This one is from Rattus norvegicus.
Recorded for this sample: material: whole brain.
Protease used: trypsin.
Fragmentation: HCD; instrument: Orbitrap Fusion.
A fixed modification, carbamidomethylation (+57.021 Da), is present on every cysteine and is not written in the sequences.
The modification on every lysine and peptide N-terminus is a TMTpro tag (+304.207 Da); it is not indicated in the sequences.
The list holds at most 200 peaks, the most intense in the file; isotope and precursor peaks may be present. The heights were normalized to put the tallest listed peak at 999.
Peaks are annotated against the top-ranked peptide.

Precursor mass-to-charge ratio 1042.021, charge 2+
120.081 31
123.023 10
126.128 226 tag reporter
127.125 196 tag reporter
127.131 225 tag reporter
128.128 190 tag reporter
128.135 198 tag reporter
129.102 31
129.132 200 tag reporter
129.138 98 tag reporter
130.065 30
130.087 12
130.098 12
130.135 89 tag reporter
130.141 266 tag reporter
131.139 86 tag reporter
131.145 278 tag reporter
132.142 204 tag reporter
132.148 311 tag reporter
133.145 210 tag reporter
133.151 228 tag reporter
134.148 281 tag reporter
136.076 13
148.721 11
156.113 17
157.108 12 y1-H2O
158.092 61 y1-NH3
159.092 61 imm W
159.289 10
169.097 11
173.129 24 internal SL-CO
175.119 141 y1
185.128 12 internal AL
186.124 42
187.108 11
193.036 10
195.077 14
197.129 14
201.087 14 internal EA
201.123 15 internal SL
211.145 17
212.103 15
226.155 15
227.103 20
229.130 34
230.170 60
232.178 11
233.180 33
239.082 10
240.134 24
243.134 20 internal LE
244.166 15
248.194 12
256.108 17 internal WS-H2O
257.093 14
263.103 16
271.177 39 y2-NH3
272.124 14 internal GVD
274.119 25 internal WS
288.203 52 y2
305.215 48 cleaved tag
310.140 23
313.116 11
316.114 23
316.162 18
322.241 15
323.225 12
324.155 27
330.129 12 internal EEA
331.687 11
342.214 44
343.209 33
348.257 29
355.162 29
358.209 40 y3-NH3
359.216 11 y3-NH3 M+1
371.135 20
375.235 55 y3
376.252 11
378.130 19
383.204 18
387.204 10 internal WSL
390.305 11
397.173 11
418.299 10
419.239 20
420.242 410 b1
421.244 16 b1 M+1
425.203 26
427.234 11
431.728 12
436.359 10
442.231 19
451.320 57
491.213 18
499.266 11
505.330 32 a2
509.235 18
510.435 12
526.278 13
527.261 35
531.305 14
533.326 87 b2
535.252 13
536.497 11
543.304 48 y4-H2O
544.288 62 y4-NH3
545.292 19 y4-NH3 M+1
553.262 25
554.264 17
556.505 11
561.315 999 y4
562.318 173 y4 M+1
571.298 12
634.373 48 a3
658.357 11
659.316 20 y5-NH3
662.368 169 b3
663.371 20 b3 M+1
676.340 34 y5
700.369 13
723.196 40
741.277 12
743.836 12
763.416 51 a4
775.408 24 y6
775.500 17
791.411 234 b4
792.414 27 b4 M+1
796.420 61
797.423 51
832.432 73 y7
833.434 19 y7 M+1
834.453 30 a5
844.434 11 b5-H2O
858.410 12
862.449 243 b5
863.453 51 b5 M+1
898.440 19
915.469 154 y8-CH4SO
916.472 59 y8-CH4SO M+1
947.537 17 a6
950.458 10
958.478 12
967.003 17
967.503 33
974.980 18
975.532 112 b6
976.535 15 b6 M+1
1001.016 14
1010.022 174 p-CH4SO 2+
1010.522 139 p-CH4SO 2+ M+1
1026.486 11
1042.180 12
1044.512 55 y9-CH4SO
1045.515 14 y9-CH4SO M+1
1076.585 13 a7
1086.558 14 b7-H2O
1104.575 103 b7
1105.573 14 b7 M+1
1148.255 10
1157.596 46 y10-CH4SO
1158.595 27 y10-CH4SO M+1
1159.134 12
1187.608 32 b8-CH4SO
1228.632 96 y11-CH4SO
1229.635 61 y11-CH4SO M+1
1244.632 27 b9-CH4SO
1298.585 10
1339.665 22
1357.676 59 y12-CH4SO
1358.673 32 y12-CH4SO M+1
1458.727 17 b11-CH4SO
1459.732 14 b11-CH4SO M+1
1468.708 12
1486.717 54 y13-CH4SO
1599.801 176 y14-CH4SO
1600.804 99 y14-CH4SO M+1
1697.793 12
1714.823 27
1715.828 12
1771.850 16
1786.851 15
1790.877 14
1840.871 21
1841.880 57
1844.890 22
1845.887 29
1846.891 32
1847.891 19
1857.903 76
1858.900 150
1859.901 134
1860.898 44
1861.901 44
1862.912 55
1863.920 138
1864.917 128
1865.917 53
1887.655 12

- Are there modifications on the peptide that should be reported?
  Yes. Present: oxidation on M8.

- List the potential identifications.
  DLEEALEM(ox)GVDWSLR
Probability: 0.99

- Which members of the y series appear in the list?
  y1, y2, y3, y4, y5, y6 and y7.